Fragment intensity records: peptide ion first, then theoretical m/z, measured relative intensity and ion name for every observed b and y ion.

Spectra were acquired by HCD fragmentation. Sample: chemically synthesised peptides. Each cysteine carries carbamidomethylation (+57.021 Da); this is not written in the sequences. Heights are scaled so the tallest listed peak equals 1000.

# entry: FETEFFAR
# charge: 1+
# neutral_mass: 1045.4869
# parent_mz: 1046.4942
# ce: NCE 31
# M/Z	Abundance	assignment
175.12	1000	y1
277.12	570	b2
378.17	490	b3
507.21	500	b4
540.29	810	y4
654.28	310	b5
770.38	950	y6

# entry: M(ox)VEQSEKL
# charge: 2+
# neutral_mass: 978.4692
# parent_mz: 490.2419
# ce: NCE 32
# M/Z	Abundance	assignment
132.10	170	y1
247.11	460	b2
260.20	580	y2
376.15	310	b3
389.24	130	y3
476.27	330	y4
504.21	110	b4
604.33	200	y5
733.37	1000	y6
832.44	260	y7

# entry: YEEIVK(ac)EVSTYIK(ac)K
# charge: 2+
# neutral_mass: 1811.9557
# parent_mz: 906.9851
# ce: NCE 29
# M/Z	Abundance	assignment
147.11	100	y1
293.11	700	b2
317.22	500	y2
422.16	1000	b3
430.30	190	y3
535.24	320	b4
590.33	60	y9^2
593.37	170	y4
634.31	120	b5
639.87	40	y10^2
694.41	160	y5
781.45	470	y6
804.41	80	b6
880.51	350	y7
933.46	70	b7
1009.56	550	y8
1032.52	60	b8
1179.66	670	y9
1278.73	440	y10
1391.81	90	y11
1520.86	40	y12

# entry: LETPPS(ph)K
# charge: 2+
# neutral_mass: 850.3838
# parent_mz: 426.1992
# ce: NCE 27
# M/Z	Abundance	assignment
147.11	130	y1
243.13	1000	b2
344.18	200	b3
411.16	40	y3
508.22	240	y4
609.26	350	y5
738.31	40	y6

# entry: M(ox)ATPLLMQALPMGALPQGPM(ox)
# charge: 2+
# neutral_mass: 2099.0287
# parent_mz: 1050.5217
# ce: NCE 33
# M/Z	Abundance	assignment
166.05	50	y1
219.08	70	b2
263.11	360	y2
320.13	500	y3
448.19	40	y4
530.26	50	b5
545.24	1000	y5
643.35	60	b6
658.32	80	y6
774.39	40	b7
786.38	10	y8
902.45	30	b8
973.48	110	b9
1014.47	170	y10
1086.57	70	b10

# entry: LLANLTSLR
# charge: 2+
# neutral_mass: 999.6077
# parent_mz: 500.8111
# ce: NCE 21
# M/Z	Abundance	assignment
175.12	30	y1
227.18	570	b2
288.20	20	y2
298.21	110	b3
375.24	90	y3
387.73	60	y7^2
412.26	70	b4
444.27	80	y8^2
476.28	330	y4
525.34	70	b5
589.37	110	y5
626.39	10	b6
703.41	250	y6
774.45	1000	y7
887.53	80	y8

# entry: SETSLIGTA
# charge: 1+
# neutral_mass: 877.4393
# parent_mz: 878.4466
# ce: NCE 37
# M/Z	Abundance	assignment
191.10	90	y2
217.08	1000	b2
248.12	40	y3
318.13	370	b3
361.21	20	y4
405.16	150	b4
518.25	90	b5

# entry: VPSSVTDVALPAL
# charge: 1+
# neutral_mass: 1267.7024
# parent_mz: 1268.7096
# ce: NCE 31
# M/Z	Abundance	assignment
197.13	60	b2
203.14	10	y2
284.16	40	b3
300.19	260	y3
371.19	340	b4
413.28	90	y4
470.26	160	b5
571.31	80	b6
686.34	1000	b7
698.41	30	y7
785.40	400	b8
856.44	750	b9
969.53	310	b10

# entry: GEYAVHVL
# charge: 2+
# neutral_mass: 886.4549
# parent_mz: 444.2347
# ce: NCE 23
# M/Z	Abundance	assignment
132.10	50	y1
187.07	530	b2
231.17	30	y2
350.13	130	b3
351.20	420	y6^2
368.23	210	y3
421.17	50	b4
467.30	240	y4
538.33	440	y5
657.30	30	b6
701.40	1000	y6
756.37	30	b7

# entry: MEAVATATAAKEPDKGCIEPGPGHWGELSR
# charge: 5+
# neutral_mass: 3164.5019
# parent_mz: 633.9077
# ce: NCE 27
# M/Z	Abundance	assignment
175.12	34	y1
261.09	1000	b2
262.15	17	y2
332.13	483	b3
374.19	17	y6^2
375.24	52	y3
398.20	52	y11^3
431.20	52	b4
442.72	86	y7^2
471.23	17	y8^2
504.28	17	y4
519.76	103	y9^2
548.27	34	y10^2
561.30	276	y5
593.96	69	y16^3
596.80	793	y11^2
661.32	69	y12^2
664.65	224	y18^3
707.67	34	y19^3
717.86	34	y13^2
742.36	17	b22^3
747.38	259	y6
750.36	172	y20^3
774.04	155	y21^3
775.37	52	b8
786.39	34	b16^2
797.72	172	y22^3
797.88	34	y14^2
826.39	138	y15^2
831.40	362	y23^3
855.08	345	y24^3
884.44	34	y7
888.77	293	y25^3
890.43	69	y16^2
912.45	535	y26^3
941.46	17	y8
945.47	69	y27^3
996.47	121	y18^2
1038.51	34	y9
1060.99	52	y19^2
1095.53	17	y10
1125.04	17	y20^2
1192.59	138	y11

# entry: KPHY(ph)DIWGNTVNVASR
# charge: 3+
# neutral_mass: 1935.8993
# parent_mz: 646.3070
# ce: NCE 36
# M/Z	Abundance	assignment
175.12	150	y1
226.15	160	b2
262.15	80	y2
333.19	240	y3
361.14	70	b5^2
363.21	40	b3
417.68	20	b6^2
432.26	220	y4
510.72	40	b7^2
539.23	60	b8^2
546.30	1000	y5
596.25	40	b9^2
606.24	30	b4
645.37	440	y6
646.78	40	b10^2
721.27	120	b5
746.42	220	y7
834.35	340	b6
860.46	130	y8
917.48	350	y9
1020.43	90	b7
1077.46	60	b8
1103.56	30	y10
1191.50	20	b9

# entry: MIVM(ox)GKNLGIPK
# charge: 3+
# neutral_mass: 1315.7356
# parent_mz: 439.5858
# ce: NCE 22
# M/Z	Abundance	assignment
147.11	20	y1
244.17	160	y2
245.13	130	b2
413.76	20	y8^2
414.27	40	y4
487.28	110	y9^2
527.36	10	y5
536.81	1000	y10^2
593.35	540	y11^2
641.40	20	y6
826.51	30	y8
960.50	10	b9

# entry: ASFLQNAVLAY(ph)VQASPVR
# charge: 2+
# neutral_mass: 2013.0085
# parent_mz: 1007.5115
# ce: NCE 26
# M/Z	Abundance	assignment
175.12	40	y1
306.14	140	b3
371.24	190	y3
419.23	100	b4
458.27	210	y4
529.31	130	y5
547.29	80	b5
657.37	140	y6
661.33	90	b6
732.37	170	b7
756.44	150	y7
831.44	150	b8
854.94	30	y15^2
944.52	70	b9
999.47	330	y8
1015.56	30	b10
1070.50	550	y9
1183.59	1000	y10
1258.59	30	b11
1282.66	510	y11
1353.69	240	y12
1467.74	250	y13

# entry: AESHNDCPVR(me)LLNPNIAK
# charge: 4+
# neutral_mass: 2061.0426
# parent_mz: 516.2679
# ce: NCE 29
# M/Z	Abundance	assignment
147.11	120	y1
201.09	210	b2
218.15	170	y2
271.67	290	y5^2
327.63	100	b6^2
331.23	80	y3
407.64	20	b7^2
416.93	90	y11^3
445.28	70	y4
526.83	60	y9^2
539.22	20	b5
542.33	280	y5
576.37	80	y10^2
590.76	70	b10^2
592.32	150	y15^3
621.33	680	y16^3
624.89	1000	y11^2
647.30	220	b11^2
654.25	190	b6
656.37	70	y6
664.34	220	y17^3
703.85	150	b12^2
704.91	100	y12^2
760.87	350	b13^2
762.42	30	y13^2
814.28	80	b7
819.44	230	y14^2
866.42	30	b15^2